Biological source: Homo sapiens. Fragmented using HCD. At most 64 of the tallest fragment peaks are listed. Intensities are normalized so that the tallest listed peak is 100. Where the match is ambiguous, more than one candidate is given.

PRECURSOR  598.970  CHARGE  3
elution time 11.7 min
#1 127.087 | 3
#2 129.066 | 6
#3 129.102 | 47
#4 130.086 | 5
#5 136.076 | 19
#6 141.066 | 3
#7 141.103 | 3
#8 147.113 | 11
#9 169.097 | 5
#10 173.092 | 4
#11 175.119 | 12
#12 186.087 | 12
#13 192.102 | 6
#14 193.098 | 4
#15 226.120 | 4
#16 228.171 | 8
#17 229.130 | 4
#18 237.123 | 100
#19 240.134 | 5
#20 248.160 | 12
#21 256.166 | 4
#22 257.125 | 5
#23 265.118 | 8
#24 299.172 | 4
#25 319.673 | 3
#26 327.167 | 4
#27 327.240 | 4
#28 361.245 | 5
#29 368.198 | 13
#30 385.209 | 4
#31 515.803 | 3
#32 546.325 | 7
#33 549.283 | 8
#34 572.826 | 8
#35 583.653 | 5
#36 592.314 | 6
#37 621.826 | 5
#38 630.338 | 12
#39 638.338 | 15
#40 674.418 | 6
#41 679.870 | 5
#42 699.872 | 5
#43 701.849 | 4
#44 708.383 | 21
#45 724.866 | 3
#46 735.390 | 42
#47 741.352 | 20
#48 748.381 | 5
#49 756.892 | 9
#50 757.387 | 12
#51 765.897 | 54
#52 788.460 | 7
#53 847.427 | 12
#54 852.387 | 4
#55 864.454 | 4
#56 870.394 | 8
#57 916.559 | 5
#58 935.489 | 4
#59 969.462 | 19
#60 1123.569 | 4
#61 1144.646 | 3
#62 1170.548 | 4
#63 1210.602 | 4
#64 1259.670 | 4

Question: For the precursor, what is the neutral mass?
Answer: By the relation M = (m/z − 1.00728) × 3, M is 1793.888 Da.

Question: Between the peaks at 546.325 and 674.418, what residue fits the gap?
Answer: Between the peaks lies a gap of 128.093, matching lysine (K), for which the residue mass is 128.095.

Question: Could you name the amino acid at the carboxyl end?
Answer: Lysine, i.e. K.

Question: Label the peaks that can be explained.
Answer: 129.10 (y1-H2O), 130.09 (y1-NH3), 136.08 (immonium Y), 147.11 (y1), 186.09 (internal-GQ), 237.12 (a2), 248.16 (y2), 265.12 (b2), 299.17 (internal-GQL), 361.25 (y3), 515.80 (y9^2), 546.33 (y5), 572.83 (y10^2), 621.83 (y11-NH3^2), 630.34 (y11^2), 674.42 (y6), 679.87 (y12^2), 699.87 (y13-NH3^2), 708.38 (y13^2), 756.89 (y14-H2O^2), 757.39 (y14-NH3^2), 765.90 (y14^2), 788.46 (y7), 847.43 (y15^2), 916.56 (y8), 1144.65 (y10), 1259.67 (y11)

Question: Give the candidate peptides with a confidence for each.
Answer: TYN(+0.98)GVDNNKNKGQLTK
Match confidence: very high